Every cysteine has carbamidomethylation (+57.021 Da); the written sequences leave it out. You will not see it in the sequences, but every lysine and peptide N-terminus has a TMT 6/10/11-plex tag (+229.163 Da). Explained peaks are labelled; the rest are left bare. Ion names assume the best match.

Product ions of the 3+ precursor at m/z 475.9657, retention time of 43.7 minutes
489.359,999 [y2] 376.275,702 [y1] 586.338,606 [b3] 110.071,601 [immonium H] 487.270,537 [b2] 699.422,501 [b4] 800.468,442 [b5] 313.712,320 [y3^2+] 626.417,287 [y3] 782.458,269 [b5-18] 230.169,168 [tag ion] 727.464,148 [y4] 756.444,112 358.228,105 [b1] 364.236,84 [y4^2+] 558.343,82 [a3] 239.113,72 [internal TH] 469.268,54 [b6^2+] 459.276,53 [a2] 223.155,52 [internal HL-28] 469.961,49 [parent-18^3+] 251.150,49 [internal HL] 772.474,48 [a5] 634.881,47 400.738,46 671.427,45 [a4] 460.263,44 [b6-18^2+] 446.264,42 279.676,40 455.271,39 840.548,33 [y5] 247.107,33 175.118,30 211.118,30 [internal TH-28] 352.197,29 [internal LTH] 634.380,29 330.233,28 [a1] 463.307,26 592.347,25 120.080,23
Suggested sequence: QEVLTHLK
Match confidence: 99%
Modifications: only the fixed ones; Calculated monoisotopic mass: 1424.8757 Da; Precursor mass error: -0.3 ppm; Explained intensity: 93%; Backbone bonds with an ion: 7 of 7; Taxon: Felis catus; Observed mass: 1424.875 Da; Cleavage: one end was not made by the enzyme; Stretches of unproven order: none

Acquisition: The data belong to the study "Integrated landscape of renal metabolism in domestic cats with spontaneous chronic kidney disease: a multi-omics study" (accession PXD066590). Sample from Felis catus. Recorded for this sample: material: kidney cortex. Proteolysis: trypsin. The experiment used Orbitrap Fusion Lumos as its mass spectrometer.